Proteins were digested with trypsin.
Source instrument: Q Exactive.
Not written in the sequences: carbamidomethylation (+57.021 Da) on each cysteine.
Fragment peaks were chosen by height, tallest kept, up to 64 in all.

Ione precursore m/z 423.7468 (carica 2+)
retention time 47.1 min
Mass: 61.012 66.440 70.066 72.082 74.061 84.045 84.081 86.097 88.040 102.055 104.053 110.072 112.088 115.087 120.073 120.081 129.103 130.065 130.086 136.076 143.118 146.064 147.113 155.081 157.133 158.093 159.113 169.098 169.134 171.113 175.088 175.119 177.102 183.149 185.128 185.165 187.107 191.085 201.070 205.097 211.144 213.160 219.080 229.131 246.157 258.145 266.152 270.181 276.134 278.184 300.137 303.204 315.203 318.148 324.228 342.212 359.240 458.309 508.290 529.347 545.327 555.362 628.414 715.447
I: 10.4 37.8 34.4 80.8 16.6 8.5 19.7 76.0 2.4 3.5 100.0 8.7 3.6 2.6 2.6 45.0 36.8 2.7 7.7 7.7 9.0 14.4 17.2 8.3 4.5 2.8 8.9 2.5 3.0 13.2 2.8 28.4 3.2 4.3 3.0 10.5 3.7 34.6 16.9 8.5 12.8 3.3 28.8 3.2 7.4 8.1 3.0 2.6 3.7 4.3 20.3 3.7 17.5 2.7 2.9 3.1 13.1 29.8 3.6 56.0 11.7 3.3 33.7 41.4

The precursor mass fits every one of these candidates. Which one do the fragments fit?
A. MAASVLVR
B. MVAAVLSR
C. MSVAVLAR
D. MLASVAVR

Best fit: C

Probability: 99%
Fragment matches:
72.082  imm V
86.097  imm L/I
104.053  imm M
112.088  imm R-NH3
143.118  internal-VA-CO
157.133  internal-LA-CO
158.093  y1-NH3
159.113  internal-SV-CO
169.098  internal-SV-H2O
171.113  internal-VA
175.119  y1
185.128  internal-LA
185.165  internal-VL-CO
187.107  internal-SV
191.085  a2
201.070  b2-H2O
213.160  internal-VL
219.080  b2
229.131  y2-NH3
246.157  y2
258.145  internal-SVA
270.181  internal-VAV
300.137  b3-H2O
318.148  b3
342.212  y3-NH3
359.240  y3
458.309  y4
529.347  y5
628.414  y6
715.447  y7